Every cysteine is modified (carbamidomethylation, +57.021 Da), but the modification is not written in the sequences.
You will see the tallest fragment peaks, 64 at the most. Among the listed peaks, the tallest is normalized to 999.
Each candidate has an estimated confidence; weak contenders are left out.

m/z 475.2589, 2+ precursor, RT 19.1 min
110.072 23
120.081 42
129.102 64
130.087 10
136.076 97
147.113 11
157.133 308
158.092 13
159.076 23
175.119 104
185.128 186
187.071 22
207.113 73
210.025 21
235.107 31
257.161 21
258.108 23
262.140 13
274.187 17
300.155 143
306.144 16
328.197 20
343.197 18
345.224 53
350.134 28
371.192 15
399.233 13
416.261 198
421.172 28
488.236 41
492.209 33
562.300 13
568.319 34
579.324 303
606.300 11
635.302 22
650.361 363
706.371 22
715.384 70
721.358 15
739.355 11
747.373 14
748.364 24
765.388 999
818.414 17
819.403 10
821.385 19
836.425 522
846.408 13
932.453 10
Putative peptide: IADALYQR
How sure: moderate
Alternative assignments: IADAYLQR - very weak
The peaks leave doubt about the order of one residue pair.
Peak labels under the best match: y6 = 765.39, y7 = 836.43, y5 = 650.36, a2 = 157.13, y4 = 579.32, b2 = 185.13, b3 = 300.16, y1 = 175.12, immonium Y = 136.08, y6-NH3 = 748.36, int(AD-CO) = 159.08, int(ADA) = 258.11, int(AD) = 187.07, a4 = 343.20, y7-H2O = 818.41, b4 = 371.19, y6-H2O = 747.37, y1-NH3 = 158.09, y4-NH3 = 562.30, y7-NH3 = 819.40

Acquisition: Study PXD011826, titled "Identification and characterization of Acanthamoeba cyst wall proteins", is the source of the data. The sample comes from Acanthamoeba castellanii str. Neff. The sample: strain: Neff; material: purified mature cyst walls. The proteins underwent trypsin digestion.